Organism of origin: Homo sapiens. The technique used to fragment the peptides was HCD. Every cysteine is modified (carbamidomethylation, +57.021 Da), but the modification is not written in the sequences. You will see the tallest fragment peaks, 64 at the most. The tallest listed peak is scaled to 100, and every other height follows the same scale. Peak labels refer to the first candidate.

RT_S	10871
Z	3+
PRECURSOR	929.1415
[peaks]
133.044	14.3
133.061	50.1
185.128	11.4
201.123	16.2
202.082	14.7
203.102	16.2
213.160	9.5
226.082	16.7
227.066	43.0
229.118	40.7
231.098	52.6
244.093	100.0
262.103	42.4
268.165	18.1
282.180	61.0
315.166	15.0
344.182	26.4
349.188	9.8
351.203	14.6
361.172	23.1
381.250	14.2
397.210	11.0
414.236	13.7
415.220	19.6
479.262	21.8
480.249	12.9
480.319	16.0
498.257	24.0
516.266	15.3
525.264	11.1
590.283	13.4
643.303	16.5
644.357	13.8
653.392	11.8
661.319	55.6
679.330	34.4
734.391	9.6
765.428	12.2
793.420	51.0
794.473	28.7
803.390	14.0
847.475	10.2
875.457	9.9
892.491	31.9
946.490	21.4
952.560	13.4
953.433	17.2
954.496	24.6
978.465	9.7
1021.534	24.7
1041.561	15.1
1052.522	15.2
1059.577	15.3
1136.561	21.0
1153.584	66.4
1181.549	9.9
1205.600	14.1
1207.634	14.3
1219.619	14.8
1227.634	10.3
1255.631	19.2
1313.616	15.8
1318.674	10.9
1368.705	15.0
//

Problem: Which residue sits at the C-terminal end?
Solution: Asparagine, symbol N.

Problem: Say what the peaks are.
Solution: imm. C(cam) at 133.044; y1 at 133.061; internal LA at 185.128; internal VE-28 at 201.123; internal SN at 202.082; a2 at 203.102; internal IV at 213.160; internal VE at 229.118; b2 at 231.098; y2-18 at 244.093; y2 at 262.103; internal PGI at 268.165; internal SNI at 315.166; b3 at 344.182; internal PGPV at 351.203; y3 at 361.172; internal PGII at 381.250; b4-18 at 397.210; internal IVSN at 414.236; b4 at 415.220; internal PGPVQ at 479.262; internal PGIIV at 480.319; b5-18 at 498.257; b5 at 516.266; b6-18 at 661.319; b6 at 679.330; y7 at 803.390; b9 at 946.490; b10-18 at 1041.561; b10 at 1059.577; y11-17 at 1136.561; y11 at 1153.584; y12 at 1313.616

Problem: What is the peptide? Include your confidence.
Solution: TELATYPGIIVSNICPGPVQSNIVEN (confidence 99%)

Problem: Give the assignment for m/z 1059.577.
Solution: m/z 1059.577 is due to b10, that is, the first 10 residues (TELATYPGII), charge 1+.

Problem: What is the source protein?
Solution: Dehydrogenase/reductase SDR family member 7 (DHRS7, Q9Y394), residues 219 to 244.

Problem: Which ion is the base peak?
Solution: mz=244.093; ion=y2-18; description=the last 2 residues (EN), charge 1+ after loss of water